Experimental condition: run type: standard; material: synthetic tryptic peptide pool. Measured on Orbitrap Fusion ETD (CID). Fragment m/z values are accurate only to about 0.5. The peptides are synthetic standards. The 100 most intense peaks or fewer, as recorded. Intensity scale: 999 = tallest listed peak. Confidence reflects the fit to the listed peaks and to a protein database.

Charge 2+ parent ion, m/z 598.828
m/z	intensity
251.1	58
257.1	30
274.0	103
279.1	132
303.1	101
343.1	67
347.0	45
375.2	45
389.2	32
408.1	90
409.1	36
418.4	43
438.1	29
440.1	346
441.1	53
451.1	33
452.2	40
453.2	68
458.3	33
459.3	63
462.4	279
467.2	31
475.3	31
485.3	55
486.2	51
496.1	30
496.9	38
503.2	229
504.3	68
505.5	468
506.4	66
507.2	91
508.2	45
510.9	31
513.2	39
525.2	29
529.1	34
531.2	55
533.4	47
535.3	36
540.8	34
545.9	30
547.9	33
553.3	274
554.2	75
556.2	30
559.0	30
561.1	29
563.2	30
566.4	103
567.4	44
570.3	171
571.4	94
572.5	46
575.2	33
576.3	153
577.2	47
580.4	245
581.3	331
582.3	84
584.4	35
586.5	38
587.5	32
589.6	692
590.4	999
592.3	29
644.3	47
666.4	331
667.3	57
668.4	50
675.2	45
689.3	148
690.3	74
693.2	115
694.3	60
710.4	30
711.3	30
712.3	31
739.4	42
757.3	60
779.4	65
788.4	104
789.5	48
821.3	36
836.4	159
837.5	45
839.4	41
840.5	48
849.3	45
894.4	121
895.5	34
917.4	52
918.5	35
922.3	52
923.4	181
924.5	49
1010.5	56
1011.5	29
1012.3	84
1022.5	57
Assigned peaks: 274.0 is b2+; 303.1 is y2+; 343.1 is b3-H2O+; 440.1 is y3+; 441.1 is y3+ 13C; 462.4 is y8++; 505.5 is y9++; 513.2 is b5-H2O+; 531.2 is b5+; 553.3 is y4+; 554.2 is y4+ 13C; 589.6 is precursor-H2O++; 644.3 is b6+; 666.4 is y5+; 667.3 is y5+ 13C; 739.4 is b7-H2O+; 757.3 is b7+; 779.4 is y6+; 836.4 is y7+; 837.5 is y7+ 13C; 894.4 is b8+; 895.5 is b8+ 13C; 923.4 is y8+; 924.5 is y8+ 13C; 1010.5 is y9+; 1011.5 is y9+ 13C; 1022.5 is b9+
Best candidate: WSSGLLIHQR (confident, 99%)
Monoisotopic mass: 1195.6462 Da
Explained intensity: 41%
Cleavages seen: 9 of 9
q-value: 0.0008
Precursor neutral mass: 1195.641 Da